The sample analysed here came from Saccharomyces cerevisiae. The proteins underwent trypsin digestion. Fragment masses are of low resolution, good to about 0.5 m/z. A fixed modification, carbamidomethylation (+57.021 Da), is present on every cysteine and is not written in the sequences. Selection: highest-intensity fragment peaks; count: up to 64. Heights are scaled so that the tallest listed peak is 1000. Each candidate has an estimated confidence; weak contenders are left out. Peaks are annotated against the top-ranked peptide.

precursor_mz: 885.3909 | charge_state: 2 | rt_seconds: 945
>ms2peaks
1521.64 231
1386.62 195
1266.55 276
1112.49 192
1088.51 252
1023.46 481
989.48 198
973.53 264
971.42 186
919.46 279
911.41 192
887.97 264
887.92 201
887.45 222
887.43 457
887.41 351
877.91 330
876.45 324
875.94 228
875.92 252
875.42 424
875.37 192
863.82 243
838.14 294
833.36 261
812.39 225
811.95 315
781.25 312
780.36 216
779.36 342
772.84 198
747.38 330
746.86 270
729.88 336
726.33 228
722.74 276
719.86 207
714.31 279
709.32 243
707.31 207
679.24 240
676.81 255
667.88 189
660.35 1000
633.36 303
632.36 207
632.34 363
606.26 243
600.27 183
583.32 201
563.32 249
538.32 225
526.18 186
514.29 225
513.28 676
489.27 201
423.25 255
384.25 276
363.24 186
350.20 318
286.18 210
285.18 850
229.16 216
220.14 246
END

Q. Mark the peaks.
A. 1023.46: y8; 1386.62: y11 +EFS; 811.95: y13++ +HV; 285.18: b2 +FH; 384.25: b3 +V; 513.28: b4 +E; 660.35: b5 +F; 747.38: b6 +S; 973.53: b8 +PE; 1088.51: b9 +D; 779.36: y6-H2O; 632.34: a5; 514.29: b4 13C

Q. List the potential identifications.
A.
1) FHVEFSPEDYENEK | 90%